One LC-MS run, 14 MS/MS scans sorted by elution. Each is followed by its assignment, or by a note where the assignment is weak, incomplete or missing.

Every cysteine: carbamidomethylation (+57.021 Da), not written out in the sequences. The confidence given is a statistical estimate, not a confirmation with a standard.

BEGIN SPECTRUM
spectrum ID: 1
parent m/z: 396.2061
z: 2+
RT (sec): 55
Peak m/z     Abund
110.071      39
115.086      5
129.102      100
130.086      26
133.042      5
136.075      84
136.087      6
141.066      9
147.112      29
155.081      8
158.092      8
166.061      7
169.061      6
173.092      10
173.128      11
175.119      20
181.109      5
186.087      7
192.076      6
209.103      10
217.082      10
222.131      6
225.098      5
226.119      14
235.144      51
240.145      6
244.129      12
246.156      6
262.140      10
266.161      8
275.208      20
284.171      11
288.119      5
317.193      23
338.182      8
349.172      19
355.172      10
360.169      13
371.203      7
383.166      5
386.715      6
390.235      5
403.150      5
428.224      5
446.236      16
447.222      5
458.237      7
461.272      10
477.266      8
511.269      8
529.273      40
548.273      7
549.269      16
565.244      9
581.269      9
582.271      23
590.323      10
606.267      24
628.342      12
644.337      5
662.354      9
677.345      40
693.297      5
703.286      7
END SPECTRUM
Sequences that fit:
- QGQSKDK as its M+1 isotope	highly likely, 90%
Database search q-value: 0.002
Interpreted peaks: 147.112 = y1; 262.140 = y2; 390.235 = y3; 477.266 = y4; 662.354 = y6; 186.087 = b2; 529.273 = b5; 129.102 = y1-H2O; 130.086 = y1-NH3; 244.129 = y2-H2O; 644.337 = y6-H2O; 169.061 = b2-NH3; 383.166 = b4-H2O; 511.269 = b5-H2O; 158.092 = a2

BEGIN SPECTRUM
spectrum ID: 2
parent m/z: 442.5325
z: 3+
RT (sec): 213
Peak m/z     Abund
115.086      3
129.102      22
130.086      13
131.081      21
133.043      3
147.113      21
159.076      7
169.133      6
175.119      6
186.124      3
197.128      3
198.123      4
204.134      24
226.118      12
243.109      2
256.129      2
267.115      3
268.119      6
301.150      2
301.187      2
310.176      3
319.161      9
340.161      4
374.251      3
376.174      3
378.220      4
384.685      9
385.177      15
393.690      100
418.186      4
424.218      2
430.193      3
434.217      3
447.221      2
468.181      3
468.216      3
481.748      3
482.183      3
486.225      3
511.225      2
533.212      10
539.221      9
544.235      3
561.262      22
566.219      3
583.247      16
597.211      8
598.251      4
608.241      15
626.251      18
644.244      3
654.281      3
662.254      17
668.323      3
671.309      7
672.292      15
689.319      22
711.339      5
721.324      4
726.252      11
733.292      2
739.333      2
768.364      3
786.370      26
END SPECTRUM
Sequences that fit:
- CSDSDEEKKAR as its M+1 isotope	less likely, 25%
- ASDEDDTYKPGK	less likely, 5%
Interpreted peaks under the best match: 175.119 = y1; 374.251 = y3; 481.748 = y8^2; 133.043 = a1

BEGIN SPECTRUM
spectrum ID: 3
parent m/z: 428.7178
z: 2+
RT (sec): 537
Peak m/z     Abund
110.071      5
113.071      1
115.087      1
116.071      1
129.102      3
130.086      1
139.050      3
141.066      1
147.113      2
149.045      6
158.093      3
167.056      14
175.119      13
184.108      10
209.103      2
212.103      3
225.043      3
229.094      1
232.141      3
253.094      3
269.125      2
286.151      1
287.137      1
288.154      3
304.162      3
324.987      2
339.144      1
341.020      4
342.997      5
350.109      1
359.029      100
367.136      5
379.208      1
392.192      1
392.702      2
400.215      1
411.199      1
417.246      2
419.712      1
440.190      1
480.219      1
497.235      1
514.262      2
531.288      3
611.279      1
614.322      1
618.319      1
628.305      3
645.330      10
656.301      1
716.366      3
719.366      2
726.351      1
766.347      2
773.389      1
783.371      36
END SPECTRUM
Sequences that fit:
- NQT(-h2o)NLER	about even, 40%
Interpreted peaks: 175.119 = y1; 304.162 = y2; 417.246 = y3; 531.288 = y4; 614.322 = y5; 440.190 = b4; 158.093 = y1-NH3; 286.151 = y2-H2O; 287.137 = y2-NH3; 400.215 = y3-NH3; 514.262 = y4-NH3; 419.712 = precursor-H2O^2

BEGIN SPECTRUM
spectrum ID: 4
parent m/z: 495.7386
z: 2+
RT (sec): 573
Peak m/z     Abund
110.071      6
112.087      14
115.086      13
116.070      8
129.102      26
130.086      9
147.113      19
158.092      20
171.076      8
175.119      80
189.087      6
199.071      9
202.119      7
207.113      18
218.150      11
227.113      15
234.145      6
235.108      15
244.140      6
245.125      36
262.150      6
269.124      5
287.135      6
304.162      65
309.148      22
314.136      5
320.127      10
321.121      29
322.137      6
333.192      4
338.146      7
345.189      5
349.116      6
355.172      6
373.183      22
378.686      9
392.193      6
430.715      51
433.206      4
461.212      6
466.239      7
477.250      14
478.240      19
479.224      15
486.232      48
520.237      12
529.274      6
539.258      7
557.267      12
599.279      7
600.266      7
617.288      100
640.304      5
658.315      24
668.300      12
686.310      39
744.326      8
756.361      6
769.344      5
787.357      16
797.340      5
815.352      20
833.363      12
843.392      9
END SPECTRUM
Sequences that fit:
- ESRPSEER as its M+1 isotope	almost certain, 99%
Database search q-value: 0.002
Interpreted peaks: 175.119 = y1; 304.162 = y2; 433.206 = y3; 520.237 = y4; 617.288 = y5; 309.148 = y5^2; 430.715 = y7^2; 373.183 = b3; 557.267 = b5; 686.310 = b6; 815.352 = b7; 158.092 = y1-NH3; 287.135 = y2-NH3; 599.279 = y5-H2O; 600.266 = y5-NH3; 756.361 = y6-NH3; 378.686 = y6-NH3^2; 843.392 = y7-NH3; 199.071 = b2-H2O; 355.172 = b3-H2O; 539.258 = b5-H2O; 668.300 = b6-H2O; 797.340 = b7-H2O; 189.087 = a2; 345.189 = a3; 529.274 = a5; 658.315 = a6; 787.357 = a7; 486.232 = precursor-H2O^2; 244.140 = SR internal; 314.136 = PSE internal; 112.087 = immonium R-NH3

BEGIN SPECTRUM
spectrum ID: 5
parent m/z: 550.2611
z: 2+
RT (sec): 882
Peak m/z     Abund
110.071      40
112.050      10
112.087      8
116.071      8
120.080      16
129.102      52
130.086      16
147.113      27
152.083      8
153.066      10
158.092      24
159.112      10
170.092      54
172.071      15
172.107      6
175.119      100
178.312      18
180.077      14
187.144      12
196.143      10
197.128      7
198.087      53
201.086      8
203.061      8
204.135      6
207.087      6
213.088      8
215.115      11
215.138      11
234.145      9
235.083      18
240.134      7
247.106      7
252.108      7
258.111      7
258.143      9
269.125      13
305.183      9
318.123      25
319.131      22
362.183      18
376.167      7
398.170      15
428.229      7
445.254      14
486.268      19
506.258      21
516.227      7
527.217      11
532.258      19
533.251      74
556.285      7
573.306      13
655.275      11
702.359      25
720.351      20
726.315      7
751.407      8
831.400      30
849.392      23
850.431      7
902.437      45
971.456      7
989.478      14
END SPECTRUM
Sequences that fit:
- QS(-h2o)AEEQAQAR	highly likely, 85%
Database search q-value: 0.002
Interpreted peaks: 175.119 = y1; 445.254 = y4; 573.306 = y5; 702.359 = y6; 831.400 = y7; 902.437 = y8; 971.456 = y9; 198.087 = b2; 269.125 = b3; 398.170 = b4; 527.217 = b5; 655.275 = b6; 726.315 = b7; 158.092 = y1-NH3; 428.229 = y4-NH3; 556.285 = y5-NH3; 180.077 = b2-H2O; 170.092 = a2; 112.087 = immonium R-NH3

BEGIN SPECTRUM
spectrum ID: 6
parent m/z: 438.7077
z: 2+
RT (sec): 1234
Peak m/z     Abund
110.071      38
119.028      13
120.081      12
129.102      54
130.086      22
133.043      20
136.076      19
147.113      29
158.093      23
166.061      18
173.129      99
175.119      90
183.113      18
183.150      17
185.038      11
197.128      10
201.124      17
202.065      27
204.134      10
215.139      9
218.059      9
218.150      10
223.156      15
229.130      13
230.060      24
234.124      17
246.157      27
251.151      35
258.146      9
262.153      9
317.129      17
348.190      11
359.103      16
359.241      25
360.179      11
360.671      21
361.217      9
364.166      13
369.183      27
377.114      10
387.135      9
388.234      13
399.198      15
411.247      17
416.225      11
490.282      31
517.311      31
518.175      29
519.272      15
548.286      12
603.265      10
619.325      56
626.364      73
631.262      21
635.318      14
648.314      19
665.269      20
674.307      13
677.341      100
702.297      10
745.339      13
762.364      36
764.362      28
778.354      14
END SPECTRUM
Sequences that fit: no peptide assigned

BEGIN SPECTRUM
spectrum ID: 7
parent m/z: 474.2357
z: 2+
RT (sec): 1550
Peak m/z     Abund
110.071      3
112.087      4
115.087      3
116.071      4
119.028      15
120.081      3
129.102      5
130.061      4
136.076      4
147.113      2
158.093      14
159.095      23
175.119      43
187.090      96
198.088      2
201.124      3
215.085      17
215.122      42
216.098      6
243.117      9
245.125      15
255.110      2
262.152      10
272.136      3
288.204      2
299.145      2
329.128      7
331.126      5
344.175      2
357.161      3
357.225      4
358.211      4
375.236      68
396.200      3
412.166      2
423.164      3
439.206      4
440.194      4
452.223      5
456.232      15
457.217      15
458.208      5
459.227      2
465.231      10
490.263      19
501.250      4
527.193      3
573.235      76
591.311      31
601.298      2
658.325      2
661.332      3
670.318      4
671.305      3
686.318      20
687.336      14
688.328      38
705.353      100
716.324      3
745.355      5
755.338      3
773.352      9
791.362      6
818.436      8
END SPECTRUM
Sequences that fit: unidentified

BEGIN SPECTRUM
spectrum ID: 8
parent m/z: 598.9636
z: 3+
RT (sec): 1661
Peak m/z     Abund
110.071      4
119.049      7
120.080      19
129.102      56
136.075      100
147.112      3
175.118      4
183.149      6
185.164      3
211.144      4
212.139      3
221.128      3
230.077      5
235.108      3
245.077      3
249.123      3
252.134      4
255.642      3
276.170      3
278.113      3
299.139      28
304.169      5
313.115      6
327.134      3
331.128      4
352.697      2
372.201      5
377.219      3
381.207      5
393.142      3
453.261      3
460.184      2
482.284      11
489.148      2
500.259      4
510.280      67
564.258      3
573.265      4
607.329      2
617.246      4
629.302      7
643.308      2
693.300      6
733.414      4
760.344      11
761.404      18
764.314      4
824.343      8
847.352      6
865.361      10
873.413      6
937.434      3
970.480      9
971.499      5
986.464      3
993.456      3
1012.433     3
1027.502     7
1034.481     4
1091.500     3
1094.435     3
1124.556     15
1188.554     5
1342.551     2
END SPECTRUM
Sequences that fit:
- R(me2)GGPGGPPGPLMEQM(ox)GGR	more likely than not, 80%
Interpreted peaks: 175.118 = y1; 564.258 = y5; 693.300 = y6; 824.343 = y7; 937.434 = y8; 1034.481 = y9; 1091.500 = y10; 1188.554 = y11; 643.308 = y12^2; 453.261 = b5; 510.280 = b6; 255.642 = b6^2; 607.329 = b7; 304.169 = b7^2; 352.697 = b8^2; 761.404 = b9; 381.207 = b9^2; 500.259 = y5-CH4SO; 629.302 = y6-CH4SO; 760.344 = y7-CH4SO; 970.480 = y9-CH4SO; 1027.502 = y10-CH4SO; 1124.556 = y11-CH4SO; 372.201 = b9-H2O^2; 482.284 = a6; 733.414 = a9; 252.134 = GPP internal

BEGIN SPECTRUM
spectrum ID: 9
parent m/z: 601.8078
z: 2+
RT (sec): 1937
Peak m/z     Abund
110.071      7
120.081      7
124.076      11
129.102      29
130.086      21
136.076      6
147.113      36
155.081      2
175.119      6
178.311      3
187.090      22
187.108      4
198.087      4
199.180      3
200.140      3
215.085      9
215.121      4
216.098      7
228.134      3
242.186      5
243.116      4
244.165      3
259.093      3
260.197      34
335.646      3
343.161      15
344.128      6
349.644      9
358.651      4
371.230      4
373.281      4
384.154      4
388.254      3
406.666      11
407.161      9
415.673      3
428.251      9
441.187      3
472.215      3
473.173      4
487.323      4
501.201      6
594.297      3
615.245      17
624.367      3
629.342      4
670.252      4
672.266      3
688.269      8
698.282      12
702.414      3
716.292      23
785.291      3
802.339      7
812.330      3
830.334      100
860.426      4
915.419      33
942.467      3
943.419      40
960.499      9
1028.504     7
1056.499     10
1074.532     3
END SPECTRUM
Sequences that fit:
- M(ox)LEE(-h2o)NTNILK	less likely, 15%
- M(ox)LE(-h2o)ENTNILK	less likely, 15%
Interpreted peaks under the best match: 147.113 = y1; 260.197 = y2; 373.281 = y3; 487.323 = y4; 702.414 = y6; 501.201 = b4; 615.245 = b5; 716.292 = b6; 830.334 = b7; 943.419 = b8; 1056.499 = b9; 129.102 = y1-H2O; 130.086 = y1-NH3; 242.186 = y2-H2O; 243.116 = b2-H2O; 698.282 = b6-H2O; 812.330 = b7-H2O; 802.339 = a7; 915.419 = a8; 1028.504 = a9; 198.087 = NT-H2O internal; 200.140 = NI-CO internal; 216.098 = NT internal; 228.134 = NI internal

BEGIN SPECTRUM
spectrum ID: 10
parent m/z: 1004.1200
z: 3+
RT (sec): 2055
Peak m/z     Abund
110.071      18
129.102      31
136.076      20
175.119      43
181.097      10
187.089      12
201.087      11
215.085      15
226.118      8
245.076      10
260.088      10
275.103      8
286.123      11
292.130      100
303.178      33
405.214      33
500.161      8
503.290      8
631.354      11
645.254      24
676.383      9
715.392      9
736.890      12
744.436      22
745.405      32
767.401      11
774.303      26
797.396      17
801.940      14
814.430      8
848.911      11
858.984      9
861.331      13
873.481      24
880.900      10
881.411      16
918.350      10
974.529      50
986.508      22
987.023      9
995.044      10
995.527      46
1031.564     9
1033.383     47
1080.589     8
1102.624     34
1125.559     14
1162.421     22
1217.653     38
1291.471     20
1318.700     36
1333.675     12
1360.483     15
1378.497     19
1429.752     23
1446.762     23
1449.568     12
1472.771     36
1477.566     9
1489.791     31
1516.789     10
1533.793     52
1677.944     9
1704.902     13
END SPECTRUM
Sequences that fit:
- M(ox)LAES(-h2o)DESGDEESVSQTDKTELQNTLR	less likely, 25%
- M(ox)LAESD(-h2o)ESGDEESVSQTDKTELQNTLR	less likely, 20%
- M(ox)LAE(-h2o)SDESGDEESVSQTDKTELQNTLR	less likely, 20%
- M(ox)LAESDE(-h2o)SGDEESVSQTDKTELQNTLR	less likely, 10%
Interpreted peaks under the best match: 175.119 = y1; 503.290 = y4; 631.354 = y5; 744.436 = y6; 873.481 = y7; 974.529 = y8; 1102.624 = y9; 1217.653 = y10; 1318.700 = y11; 1446.762 = y12; 1533.793 = y13; 767.401 = y13^2; 645.254 = b6; 774.303 = b7; 861.331 = b8; 918.350 = b9; 1033.383 = b10; 1162.421 = b11; 1291.471 = b12; 1378.497 = b13; 1477.566 = b14; 1360.483 = b13-H2O; 1449.568 = a14; 201.087 = AE internal; 245.076 = DE internal; 260.088 = SGD internal

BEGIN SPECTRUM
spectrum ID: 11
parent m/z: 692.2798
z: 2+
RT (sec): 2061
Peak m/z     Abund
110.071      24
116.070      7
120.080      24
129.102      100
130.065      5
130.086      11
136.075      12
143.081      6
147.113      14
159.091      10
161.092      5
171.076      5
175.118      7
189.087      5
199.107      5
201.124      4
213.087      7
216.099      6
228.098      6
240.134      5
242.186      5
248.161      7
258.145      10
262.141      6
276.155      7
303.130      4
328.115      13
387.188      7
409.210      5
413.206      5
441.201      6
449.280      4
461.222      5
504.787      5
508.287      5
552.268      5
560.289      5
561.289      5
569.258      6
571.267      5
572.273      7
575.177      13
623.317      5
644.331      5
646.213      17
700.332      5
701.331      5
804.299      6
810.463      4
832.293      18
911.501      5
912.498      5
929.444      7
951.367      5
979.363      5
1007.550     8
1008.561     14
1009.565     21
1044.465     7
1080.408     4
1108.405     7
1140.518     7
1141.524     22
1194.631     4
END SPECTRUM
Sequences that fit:
- M(ox)NESD(-h2o)AWFEEK	less likely, 30%
- M(ox)NES(-h2o)DAWFEEK	less likely, 30%
- M(ox)NE(-h2o)SDAWFEEK	less likely, 25%
Interpreted peaks under the best match: 147.113 = y1; 276.155 = y2; 552.268 = y4; 575.177 = b5; 646.213 = b6; 832.293 = b7; 979.363 = b8; 1108.405 = b9; 129.102 = y1-H2O; 130.086 = y1-NH3; 258.145 = y2-H2O; 387.188 = y3-H2O; 804.299 = a7; 951.367 = a8; 1080.408 = a9; 120.080 = immonium F; 159.091 = immonium W

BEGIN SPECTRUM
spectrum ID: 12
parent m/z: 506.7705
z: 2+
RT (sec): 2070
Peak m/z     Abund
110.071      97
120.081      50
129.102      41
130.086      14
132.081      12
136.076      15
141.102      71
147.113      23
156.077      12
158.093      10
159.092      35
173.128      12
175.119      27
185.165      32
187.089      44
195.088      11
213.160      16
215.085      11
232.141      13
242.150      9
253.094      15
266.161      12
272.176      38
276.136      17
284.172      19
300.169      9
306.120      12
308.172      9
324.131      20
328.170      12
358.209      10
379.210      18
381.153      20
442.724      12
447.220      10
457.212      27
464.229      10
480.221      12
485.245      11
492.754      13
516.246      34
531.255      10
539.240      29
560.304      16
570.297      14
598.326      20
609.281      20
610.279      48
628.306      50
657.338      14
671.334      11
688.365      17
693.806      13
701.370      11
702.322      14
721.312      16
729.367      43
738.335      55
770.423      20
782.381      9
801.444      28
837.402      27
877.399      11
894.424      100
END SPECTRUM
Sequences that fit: no reliable match

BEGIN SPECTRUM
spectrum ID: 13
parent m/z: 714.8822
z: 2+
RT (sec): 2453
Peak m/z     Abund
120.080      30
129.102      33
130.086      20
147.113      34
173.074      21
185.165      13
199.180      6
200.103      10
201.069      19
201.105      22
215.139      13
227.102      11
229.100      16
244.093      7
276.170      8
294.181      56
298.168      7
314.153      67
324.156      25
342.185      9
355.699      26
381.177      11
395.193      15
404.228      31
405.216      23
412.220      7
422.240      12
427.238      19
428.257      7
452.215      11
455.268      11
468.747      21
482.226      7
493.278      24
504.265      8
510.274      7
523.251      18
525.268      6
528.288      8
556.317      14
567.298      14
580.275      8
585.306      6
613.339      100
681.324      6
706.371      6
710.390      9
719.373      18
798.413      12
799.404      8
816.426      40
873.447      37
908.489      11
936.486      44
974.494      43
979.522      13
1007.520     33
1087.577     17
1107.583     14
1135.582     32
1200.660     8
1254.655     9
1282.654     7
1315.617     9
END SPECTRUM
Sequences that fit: unassigned

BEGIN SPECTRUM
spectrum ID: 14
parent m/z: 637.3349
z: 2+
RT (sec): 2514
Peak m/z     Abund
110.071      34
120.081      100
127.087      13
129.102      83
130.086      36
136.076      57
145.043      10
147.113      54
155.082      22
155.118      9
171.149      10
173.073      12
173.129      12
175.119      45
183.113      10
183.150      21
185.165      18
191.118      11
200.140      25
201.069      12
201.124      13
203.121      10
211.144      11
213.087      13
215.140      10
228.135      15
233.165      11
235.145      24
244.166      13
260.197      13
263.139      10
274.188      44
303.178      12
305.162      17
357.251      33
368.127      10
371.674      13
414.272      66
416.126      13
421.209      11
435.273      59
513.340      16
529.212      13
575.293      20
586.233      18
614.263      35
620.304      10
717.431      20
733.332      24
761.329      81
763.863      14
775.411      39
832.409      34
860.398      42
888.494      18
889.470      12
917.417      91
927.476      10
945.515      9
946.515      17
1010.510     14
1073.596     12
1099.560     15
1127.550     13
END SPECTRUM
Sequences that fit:
- M(ox)AE(-h2o)NLGFVGPLK	about even, 40%
Interpreted peaks: 147.113 = y1; 260.197 = y2; 357.251 = y3; 414.272 = y4; 513.340 = y5; 717.431 = y7; 614.263 = b6; 761.329 = b7; 860.398 = b8; 917.417 = b9; 1127.550 = b11; 129.102 = y1-H2O; 130.086 = y1-NH3; 155.082 = b2-CH4SO; 201.069 = b2-H2O; 733.332 = a7; 832.409 = a8; 1099.560 = a11; 120.081 = immonium F

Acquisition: organism=Homo sapiens. Sample details: strain: HEK293T; material: cells; genotype: overexpression of Flag-tagged Amuc_2172; treatment: bait: Flag-Amuc_2172; extract: anti-Flag immunoprecipitation. The digestion used trypsin. Which instrument and fragmentation? Orbitrap Fusion Lumos and HCD.